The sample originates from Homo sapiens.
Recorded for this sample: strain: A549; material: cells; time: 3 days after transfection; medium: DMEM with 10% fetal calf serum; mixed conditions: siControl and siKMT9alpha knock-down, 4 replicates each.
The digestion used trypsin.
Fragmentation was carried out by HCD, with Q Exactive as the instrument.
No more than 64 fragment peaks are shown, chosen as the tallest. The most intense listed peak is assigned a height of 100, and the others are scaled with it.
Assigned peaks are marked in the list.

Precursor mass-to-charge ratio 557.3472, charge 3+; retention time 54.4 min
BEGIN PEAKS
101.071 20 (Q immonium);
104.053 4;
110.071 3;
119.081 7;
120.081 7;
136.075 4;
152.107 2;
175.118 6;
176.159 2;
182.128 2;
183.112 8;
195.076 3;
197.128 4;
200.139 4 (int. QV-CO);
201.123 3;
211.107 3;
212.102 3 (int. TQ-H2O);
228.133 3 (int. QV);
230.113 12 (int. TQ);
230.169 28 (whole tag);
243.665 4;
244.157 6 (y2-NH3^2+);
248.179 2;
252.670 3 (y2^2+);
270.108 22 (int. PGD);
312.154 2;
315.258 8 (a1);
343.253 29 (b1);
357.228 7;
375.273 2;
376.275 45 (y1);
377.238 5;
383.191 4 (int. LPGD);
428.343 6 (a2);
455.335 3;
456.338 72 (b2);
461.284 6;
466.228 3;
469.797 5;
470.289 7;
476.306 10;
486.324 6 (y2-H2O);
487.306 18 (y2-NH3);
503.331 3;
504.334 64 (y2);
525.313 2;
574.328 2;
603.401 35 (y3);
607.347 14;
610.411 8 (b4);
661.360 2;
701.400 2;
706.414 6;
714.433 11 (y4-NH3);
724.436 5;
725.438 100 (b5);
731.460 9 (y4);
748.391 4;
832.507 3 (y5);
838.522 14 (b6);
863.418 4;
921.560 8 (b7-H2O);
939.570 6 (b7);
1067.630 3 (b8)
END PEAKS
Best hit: [TMT6plex]-LLPGDLTQVQK[TMT6plex]
Confidence: 99%
Alternative assignments: n/a
Chemical formula: C70[13C]8H134N16[15N]2O21
Error: +1.1 ppm
Backbone bonds with an ion: 9 of 10
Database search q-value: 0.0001
From protein: Dedicator of cytokinesis protein 5 (DOCK5, Q9H7D0)
Residues: 405-415
Protein's organism: Homo sapiens